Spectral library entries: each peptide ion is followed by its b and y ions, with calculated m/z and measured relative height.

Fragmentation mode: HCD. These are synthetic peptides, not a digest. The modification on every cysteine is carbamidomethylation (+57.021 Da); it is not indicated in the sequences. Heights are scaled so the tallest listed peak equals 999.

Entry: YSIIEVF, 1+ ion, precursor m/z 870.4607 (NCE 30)
166.086; 454 = y(1)
251.103; 908 = b(2)
265.155; 515 = y(2)
364.187; 999 = b(3)
477.271; 454 = b(4)
606.313; 424 = b(5)

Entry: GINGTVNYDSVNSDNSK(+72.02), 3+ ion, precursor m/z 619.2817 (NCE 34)
110.071; 645 = y(1)(2+)
171.113; 175 = b(2)
285.156; 326 = b(3)
443.225; 288 = b(5)
519.223; 171 = y(9)(2+)
542.293; 198 = b(6)
600.754; 514 = y(10)(2+)
622.268; 999 = y(5)
657.776; 262 = y(11)(2+)
707.310; 297 = y(12)(2+)
736.311; 155 = y(6)
757.834; 328 = y(13)(2+)
786.345; 205 = y(14)(2+)
1413.613; 166 = y(12)

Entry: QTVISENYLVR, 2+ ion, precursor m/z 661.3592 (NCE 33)
175.119; 125 = y(1)
230.114; 124 = b(2)
274.187; 40 = y(2)
329.182; 66 = b(3)
387.271; 40 = y(3)
397.214; 6 = y(6)(2+)
442.266; 9 = b(4)
497.272; 4 = y(8)(2+)
550.335; 39 = y(4)
664.378; 149 = y(5)
793.420; 174 = y(6)
880.452; 999 = y(7)
993.536; 597 = y(8)
1092.605; 431 = y(9)
1193.652; 74 = y(10)

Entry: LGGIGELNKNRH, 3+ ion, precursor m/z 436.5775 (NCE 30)
156.077; 90 = y(1)
171.113; 160 = b(2)
228.134; 90 = b(3)
312.178; 20 = y(2)
334.683; 10 = y(5)(2+)
391.225; 40 = y(6)(2+)
426.221; 60 = y(3)
455.746; 40 = y(7)(2+)
484.257; 330 = y(8)(2+)
527.282; 20 = b(6)
540.799; 90 = y(9)(2+)
554.316; 50 = y(4)
569.310; 300 = y(10)(2+)
597.821; 999 = y(11)(2+)
668.359; 110 = y(5)
781.443; 90 = y(6)
910.485; 20 = y(7)
967.507; 80 = y(8)

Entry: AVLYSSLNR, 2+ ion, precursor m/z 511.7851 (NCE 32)
171.113; 529 = b(2)
175.119; 90 = y(1)
284.197; 200 = b(3)
289.162; 30 = y(2)
370.190; 20 = y(6)(2+)
402.246; 50 = y(3)
426.732; 20 = y(7)(2+)
447.260; 10 = b(4)
489.278; 160 = y(4)
576.310; 919 = y(5)
739.373; 999 = y(6)
852.457; 829 = y(7)

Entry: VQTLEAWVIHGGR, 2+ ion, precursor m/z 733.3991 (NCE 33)
175.119; 435 = y(1)
228.134; 565 = b(2)
232.140; 47 = y(2)
289.162; 308 = y(3)
329.182; 313 = b(3)
426.221; 367 = y(4)
539.305; 386 = y(5)
638.373; 411 = y(6)
642.346; 38 = b(6)
824.453; 552 = y(7)
895.490; 738 = y(8)
1024.532; 763 = y(9)
1137.616; 393 = y(10)
1238.664; 999 = y(11)

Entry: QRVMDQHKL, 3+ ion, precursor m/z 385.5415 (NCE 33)
132.102; 240 = y(1)
199.132; 100 = y(3)(2+)
260.197; 569 = y(2)
285.167; 849 = b(2)
384.235; 559 = b(3)
397.256; 340 = y(3)
515.276; 180 = b(4)
630.303; 999 = b(5)
640.341; 110 = y(5)
758.361; 290 = b(6)

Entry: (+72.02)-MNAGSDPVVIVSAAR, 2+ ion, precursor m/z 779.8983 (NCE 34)
175.119; 134 = y(1)
246.156; 29 = y(2)
317.193; 27 = y(3)
404.225; 167 = y(4)
446.170; 10 = b(4)
456.287; 39 = y(9)(2+)
503.294; 155 = y(5)
616.378; 216 = y(6)
715.446; 146 = y(7)
911.567; 999 = y(9)
1026.594; 239 = y(10)
1113.626; 180 = y(11)
1170.648; 758 = y(12)
1241.685; 104 = y(13)
1355.728; 125 = y(14)

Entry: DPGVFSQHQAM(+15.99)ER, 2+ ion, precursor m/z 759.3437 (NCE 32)
175.119; 170 = y(1)
213.087; 300 = b(2)
270.108; 859 = b(3)
304.162; 70 = y(2)
369.177; 320 = b(4)
394.179; 50 = y(6)(2+)
451.197; 60 = y(3)
501.725; 90 = y(8)(2+)
516.245; 170 = b(5)
522.234; 160 = y(4)
534.249; 10 = b(10)(2+)
575.259; 290 = y(9)(2+)
603.277; 50 = b(6)
624.793; 100 = y(10)(2+)
650.293; 200 = y(5)
653.304; 190 = y(11)(2+)
701.830; 999 = y(12)(2+)
731.336; 60 = b(7)
787.352; 330 = y(6)
868.395; 50 = b(8)
915.410; 120 = y(7)
996.453; 20 = b(9)
1002.442; 300 = y(8)
1067.490; 30 = b(10)
1149.511; 340 = y(9)
1248.579; 10 = y(10)
1305.600; 40 = y(11)

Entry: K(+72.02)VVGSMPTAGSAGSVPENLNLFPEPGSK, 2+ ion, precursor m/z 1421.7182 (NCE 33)
147.113; 51 = y(1)
291.166; 45 = y(3)
300.192; 301 = b(2)
388.219; 999 = y(4)
399.260; 87 = b(3)
543.314; 77 = b(5)
614.314; 702 = y(6)
761.383; 326 = y(7)
874.467; 84 = y(8)
988.510; 78 = y(9)
1441.732; 336 = y(13)
1684.854; 63 = y(16)

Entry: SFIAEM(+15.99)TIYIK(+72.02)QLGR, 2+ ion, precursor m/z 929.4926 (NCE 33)
175.119; 180 = y(1)
232.140; 176 = y(2)
235.108; 549 = b(2)
345.224; 135 = y(3)
348.192; 251 = b(3)
419.229; 70 = b(4)
473.283; 194 = y(4)
548.271; 43 = b(5)
673.399; 443 = y(5)
786.483; 270 = y(6)
796.355; 18 = b(7)
909.439; 18 = b(8)
949.547; 999 = y(7)
1062.631; 374 = y(8)
1163.678; 516 = y(9)
1310.714; 171 = y(10)
1439.756; 145 = y(11)
1510.793; 142 = y(12)
1626.845; 77 = b(13)

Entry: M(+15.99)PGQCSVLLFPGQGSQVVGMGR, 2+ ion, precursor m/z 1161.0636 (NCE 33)
175.119; 81 = y(1)
232.140; 35 = y(2)
245.095; 37 = b(2)
420.202; 87 = y(4)
430.175; 51 = b(4)
519.271; 67 = y(5)
890.451; 51 = y(9)
1018.510; 29 = y(10)
1075.531; 42 = y(11)
1172.584; 999 = y(12)
1319.652; 473 = y(13)
1432.737; 224 = y(14)
1545.821; 195 = y(15)
1644.889; 53 = y(16)
1731.921; 66 = y(17)

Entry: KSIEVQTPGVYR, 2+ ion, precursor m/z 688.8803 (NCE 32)
175.119; 200 = y(1)
216.134; 160 = b(2)
329.218; 140 = b(3)
338.182; 90 = y(2)
437.251; 20 = y(3)
458.261; 160 = b(4)
494.272; 50 = y(4)
557.329; 190 = b(5)
591.325; 789 = y(5)
685.388; 90 = b(6)
692.373; 569 = y(6)
786.436; 90 = b(7)
820.431; 999 = y(7)
919.500; 889 = y(8)
940.510; 20 = b(9)
1039.578; 40 = b(10)
1048.542; 829 = y(9)
1161.626; 490 = y(10)
1202.642; 10 = b(11)
1248.658; 849 = y(11)

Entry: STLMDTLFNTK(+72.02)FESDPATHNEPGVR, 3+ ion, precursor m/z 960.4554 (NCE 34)
175.119; 183 = y(1)
189.087; 129 = b(2)
302.171; 188 = b(3)
428.262; 381 = y(4)
539.275; 185 = y(10)(2+)
548.238; 28 = b(5)
557.304; 65 = y(5)
649.286; 42 = b(6)
671.347; 127 = y(6)
704.826; 34 = y(13)(2+)
778.360; 60 = y(14)(2+)
808.406; 199 = y(7)
878.418; 37 = y(15)(2+)
909.439; 151 = b(8)
909.454; 151 = y(8)
928.942; 91 = y(16)(2+)
980.491; 41 = y(9)
985.956; 115 = b(17)(2+)
985.964; 115 = y(17)(2+)
1059.498; 165 = y(18)(2+)
1077.544; 999 = y(10)
1116.040; 33 = y(19)(2+)
1166.564; 70 = y(20)(2+)
1192.571; 126 = y(11)
1224.077; 59 = y(21)(2+)
1279.603; 180 = y(12)
1408.645; 156 = y(13)
1555.714; 232 = y(14)